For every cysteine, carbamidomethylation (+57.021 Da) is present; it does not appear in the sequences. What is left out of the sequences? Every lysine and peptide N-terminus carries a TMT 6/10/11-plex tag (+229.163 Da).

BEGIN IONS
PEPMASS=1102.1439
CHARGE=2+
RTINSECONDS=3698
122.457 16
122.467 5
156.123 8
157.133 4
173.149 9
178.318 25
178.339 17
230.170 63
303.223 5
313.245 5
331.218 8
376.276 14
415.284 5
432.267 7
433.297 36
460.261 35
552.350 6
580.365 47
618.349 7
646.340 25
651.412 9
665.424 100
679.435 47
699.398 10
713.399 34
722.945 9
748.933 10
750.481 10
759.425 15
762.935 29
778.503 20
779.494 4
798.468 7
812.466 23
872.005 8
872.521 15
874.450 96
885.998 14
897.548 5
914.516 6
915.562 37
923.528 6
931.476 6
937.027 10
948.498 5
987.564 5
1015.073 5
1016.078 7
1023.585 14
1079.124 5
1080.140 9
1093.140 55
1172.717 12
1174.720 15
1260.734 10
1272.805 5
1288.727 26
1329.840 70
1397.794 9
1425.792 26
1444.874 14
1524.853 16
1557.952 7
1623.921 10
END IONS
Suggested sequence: TEWLDGKHVVFGK
Estimated probability: 99%
Chemical formula: C95[13C]12H166N21[15N]3O25 | Precursor error: -1.7 ppm | Share of listed intensity explained: 79% | Cleavages seen: 12 of 12 | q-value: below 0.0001 | Protein: Peptidyl-prolyl cis-trans isomerase A (PPIA, P62937) | Protein positions: 119-131 | Organism: Homo sapiens | Measured neutral mass: 2202.273 Da | Order not shown by the fragments: none
Interpreted peaks: 230.17 cleaved tag, 303.22 a1, 331.22 b1, 376.28 y1, 415.28 y2-18, 432.27 a2, 433.30 y2, 460.26 b2, 580.37 y3, 618.35 a3, 646.34 b3, 651.41 internal GKHV, 665.42 y8^2, 679.44 y4, 713.40 b8^2, 722.95 y9^2, 759.43 b4, 762.94 b9^2, 778.50 y5, 812.47 b10^2, 872.52 y11^2, 874.45 b5, 886.00 b11^2, 914.52 b12^2, 915.56 y6, 931.48 b6, 1093.14 p-18^2, 1260.73 a7, 1288.73 b7, 1329.84 y8, 1397.79 a8, 1425.79 b8, 1444.87 y9, 1524.85 b9, 1557.95 y10, 1623.92 b10

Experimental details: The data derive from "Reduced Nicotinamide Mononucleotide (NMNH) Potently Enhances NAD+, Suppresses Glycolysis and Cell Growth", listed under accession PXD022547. The origin of the sample is Homo sapiens. The sample: material: cultured cells. Peptides were generated by digestion with trypsin. Spectra were recorded on Orbitrap Fusion Lumos using HCD fragmentation.